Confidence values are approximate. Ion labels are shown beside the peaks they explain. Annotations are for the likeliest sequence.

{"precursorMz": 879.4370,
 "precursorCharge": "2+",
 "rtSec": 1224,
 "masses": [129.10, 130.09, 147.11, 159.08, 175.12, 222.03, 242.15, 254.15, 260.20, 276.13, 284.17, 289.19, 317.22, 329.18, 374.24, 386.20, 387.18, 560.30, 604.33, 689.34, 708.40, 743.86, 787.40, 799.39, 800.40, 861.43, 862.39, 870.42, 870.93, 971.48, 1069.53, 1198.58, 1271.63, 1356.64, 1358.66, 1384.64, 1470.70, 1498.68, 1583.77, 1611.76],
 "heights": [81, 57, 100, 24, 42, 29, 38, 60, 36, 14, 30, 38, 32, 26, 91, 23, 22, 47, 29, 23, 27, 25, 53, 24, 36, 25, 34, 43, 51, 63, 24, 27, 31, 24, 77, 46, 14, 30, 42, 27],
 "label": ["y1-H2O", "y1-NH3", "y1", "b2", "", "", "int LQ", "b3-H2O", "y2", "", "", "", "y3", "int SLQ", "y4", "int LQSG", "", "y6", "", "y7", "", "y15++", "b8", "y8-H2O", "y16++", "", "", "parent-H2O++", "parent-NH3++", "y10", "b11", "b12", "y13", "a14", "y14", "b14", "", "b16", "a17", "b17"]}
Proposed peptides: {"ASLQSGSRPGQEGEGGLK": "99%"}
Mods: none
Formula: C71H120N24O28
Error: -6.2 ppm
Bond coverage: 11 of 17
Protein: Protein HEXIM1 (Hexim1, Q8R409)
Taxon: Mus musculus
Measured neutral mass: 1756.859 Da

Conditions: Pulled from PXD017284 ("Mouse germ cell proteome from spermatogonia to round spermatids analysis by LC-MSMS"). Taxonomy: Mus musculus. Sample details: material: male germ cells; fraction: fraction 1. Digestion of the proteins employed trypsin. Recorded with HCD fragmentation (instrument: Q Exactive HF).